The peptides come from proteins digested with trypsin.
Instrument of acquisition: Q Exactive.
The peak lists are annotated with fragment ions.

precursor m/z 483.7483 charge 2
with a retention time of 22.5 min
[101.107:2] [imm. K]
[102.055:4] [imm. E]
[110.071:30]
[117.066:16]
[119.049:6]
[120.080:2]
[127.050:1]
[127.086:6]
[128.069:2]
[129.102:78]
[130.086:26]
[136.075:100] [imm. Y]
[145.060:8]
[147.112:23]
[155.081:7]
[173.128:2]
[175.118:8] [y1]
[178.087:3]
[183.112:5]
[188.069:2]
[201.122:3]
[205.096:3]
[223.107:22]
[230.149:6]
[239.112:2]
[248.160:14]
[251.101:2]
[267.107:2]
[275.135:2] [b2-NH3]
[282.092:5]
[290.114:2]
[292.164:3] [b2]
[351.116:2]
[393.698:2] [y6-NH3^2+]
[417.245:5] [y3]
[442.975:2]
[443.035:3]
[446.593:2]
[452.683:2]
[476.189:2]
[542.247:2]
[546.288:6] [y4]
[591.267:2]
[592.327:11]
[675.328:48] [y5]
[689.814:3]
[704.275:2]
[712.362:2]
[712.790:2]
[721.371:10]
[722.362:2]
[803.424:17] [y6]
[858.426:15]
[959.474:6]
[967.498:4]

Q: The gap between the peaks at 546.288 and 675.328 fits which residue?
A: The spacing of 129.040 matches glutamate (E), whose residue mass is 129.043.

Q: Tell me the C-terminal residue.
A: R, arginine.

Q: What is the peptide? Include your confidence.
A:
- YKEELER, high, 98%

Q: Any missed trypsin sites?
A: The count is 1, after K2.

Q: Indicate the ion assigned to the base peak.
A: At m/z 136.075: imm. Y, corresponding to the immonium ion of tyrosine.

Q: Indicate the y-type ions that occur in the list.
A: y1, y3, y4, y5 and y6.